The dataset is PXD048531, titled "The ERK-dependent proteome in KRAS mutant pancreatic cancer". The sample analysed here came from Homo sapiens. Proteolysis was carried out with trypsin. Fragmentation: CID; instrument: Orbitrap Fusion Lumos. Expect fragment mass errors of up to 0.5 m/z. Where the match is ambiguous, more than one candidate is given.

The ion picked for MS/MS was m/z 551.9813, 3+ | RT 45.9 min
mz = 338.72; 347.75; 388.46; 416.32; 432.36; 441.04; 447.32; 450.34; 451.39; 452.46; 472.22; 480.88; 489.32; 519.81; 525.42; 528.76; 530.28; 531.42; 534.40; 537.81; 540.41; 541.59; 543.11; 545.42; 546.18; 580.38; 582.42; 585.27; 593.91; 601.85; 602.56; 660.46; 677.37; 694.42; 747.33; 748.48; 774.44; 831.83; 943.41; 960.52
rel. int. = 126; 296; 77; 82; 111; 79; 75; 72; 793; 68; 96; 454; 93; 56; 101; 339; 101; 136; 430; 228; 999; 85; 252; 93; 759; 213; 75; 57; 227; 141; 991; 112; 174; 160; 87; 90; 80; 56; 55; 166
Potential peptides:
1. [TMTpro]-IIENGENEK[TMTpro] | confident, 99%
Modified residues: a TMTpro tag on the N-terminus and a TMTpro tag on K9
Formula: C59[13C]14H122N14[15N]4O24
Monoisotopic mass: 1652.9230 Da
Matched intensity: 59%
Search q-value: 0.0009
Taxon: Homo sapiens
Observed mass: 1652.922 Da
Order not fixed by the main ion series: I1-I2
Peak labels:
mz,ion
451.39,y1+ +K[TMTpro]
580.38,y2+ +E
694.42,y3+ +N
347.75,y3++
441.04,y5++ +GE
531.42,b2+ +[TMTpro]-II
660.46,b3+ +E
774.44,b4+ +N
416.32,b5++ +G
960.52,b6+ +E
480.88,b6++
537.81,b7++ +N
602.56,b8++ +E
677.37,y3-NH3+
528.76,b7-H2O++
546.18,p-H2O+++
452.46,y1+ isotope